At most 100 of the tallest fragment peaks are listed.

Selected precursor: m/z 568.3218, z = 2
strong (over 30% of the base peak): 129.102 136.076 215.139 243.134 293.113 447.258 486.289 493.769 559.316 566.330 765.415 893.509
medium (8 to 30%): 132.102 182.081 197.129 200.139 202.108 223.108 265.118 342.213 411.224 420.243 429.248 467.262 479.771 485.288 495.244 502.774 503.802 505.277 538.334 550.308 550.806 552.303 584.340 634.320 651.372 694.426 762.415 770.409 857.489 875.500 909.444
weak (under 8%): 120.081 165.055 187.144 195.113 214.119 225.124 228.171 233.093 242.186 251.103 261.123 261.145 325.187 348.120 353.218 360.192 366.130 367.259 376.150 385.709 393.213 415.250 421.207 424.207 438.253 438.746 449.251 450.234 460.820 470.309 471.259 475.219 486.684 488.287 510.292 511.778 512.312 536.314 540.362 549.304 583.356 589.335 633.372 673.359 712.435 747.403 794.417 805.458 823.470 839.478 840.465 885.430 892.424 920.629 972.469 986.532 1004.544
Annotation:
132.102,y1
261.145,y2
424.207,y3
552.303,y4
651.372,y5
765.415,y6
893.509,y7
447.258,y7++
503.802,y8++
243.134,b2
584.340,b5
712.435,b6
875.500,b7
438.253,b7++
1004.544,b8
502.774,b8++
747.403,y6-H2O
438.746,y7-NH3++
225.124,b2-H2O
353.218,b3-H2O
467.262,b4-H2O
566.330,b5-H2O
694.426,b6-H2O
857.489,b7-H2O
429.248,b7-H2O++
986.532,b8-H2O
493.769,b8-H2O++
215.139,a2
559.316,p-H2O++
214.119,int(NV)
228.171,int(VK)
242.186,int(LK)
265.118,int(YE-CO)
293.113,int(YE)
342.213,int(KNV)
421.207,int(KYE)
470.309,int(KNVK)
505.277,int(NVKY)
136.076,imm Y
Peptide call: ELKNVKYEL (confidence 99%)
Modifications: none
Monoisotopic mass: 1134.6285 Da
Mass error: +0.5 ppm
Matched intensity: 54%
Protein match: DNA repair protein RAD50 (RAD50, Q92878)
Position in protein: 456-464
Species: Homo sapiens
Neutral mass: 1134.629 Da
Order not shown by the fragments: none

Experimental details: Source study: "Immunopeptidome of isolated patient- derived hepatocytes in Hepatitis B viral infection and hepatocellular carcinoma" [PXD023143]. This one is from Homo sapiens. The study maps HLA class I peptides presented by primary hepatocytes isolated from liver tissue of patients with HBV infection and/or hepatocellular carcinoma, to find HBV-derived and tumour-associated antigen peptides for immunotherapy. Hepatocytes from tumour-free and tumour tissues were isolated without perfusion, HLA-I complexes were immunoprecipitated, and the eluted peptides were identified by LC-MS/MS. Recorded for this sample: extract: HLA-I bound peptides (immunoprecipitation). The peptides were measured without protease digestion. Precursors were fragmented using HCD; instrument: Orbitrap Fusion Lumos.